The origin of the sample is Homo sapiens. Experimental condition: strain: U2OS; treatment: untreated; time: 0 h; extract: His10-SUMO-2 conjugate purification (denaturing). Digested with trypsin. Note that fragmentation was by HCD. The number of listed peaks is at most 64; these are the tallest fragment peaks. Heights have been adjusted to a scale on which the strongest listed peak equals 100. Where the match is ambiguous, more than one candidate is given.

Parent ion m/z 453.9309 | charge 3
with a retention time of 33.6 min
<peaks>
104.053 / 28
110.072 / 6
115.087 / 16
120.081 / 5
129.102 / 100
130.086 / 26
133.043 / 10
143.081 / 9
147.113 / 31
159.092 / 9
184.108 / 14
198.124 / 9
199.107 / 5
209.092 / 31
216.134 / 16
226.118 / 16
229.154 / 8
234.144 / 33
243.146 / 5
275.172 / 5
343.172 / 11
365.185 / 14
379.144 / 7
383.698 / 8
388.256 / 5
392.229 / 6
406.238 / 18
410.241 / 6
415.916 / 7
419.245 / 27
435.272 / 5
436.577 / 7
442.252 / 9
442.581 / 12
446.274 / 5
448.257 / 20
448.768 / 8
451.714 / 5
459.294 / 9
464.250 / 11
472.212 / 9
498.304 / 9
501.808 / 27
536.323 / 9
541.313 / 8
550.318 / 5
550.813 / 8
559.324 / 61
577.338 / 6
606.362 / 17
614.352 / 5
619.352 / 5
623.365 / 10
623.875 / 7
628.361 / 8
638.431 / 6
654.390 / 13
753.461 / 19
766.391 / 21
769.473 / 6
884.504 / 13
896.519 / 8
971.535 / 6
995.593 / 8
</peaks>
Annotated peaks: 147.113 is y1+ +K, 234.144 is y2+ +S, 365.185 is y3+ +M, 464.250 is y4+ +V, 577.338 is y5+ +I, 501.808 is y9++, 559.324 is y10++ +N(deam), 623.365 is y11++ +K, 415.916 is y11+++, 243.146 is b2+ +NK, 392.229 is b7++, 896.519 is b8+ +I, 448.768 is b8++, 995.593 is b9+ +V, 498.304 is b9++, 129.102 is y1-H2O+, 130.086 is y1-NH3+, 216.134 is y2-H2O+, 550.318 is y10-H2O++, 550.813 is y10-NH3++, 226.118 is b2-NH3+, 448.257 is p-NH3+++, 104.053 is imm. M
Match: NKN(deam)GRIVIVMSK
Certainty: very high, 99%
Elemental formula: C58H106N18O17S | Theoretical neutral mass: 1358.7704 Da | Source protein: E3 SUMO-protein ligase CBX4 (CBX4, O00257) | Location: 257-268 | Precursor neutral mass: 1358.771 Da | Order not shown by the fragments: G4-V7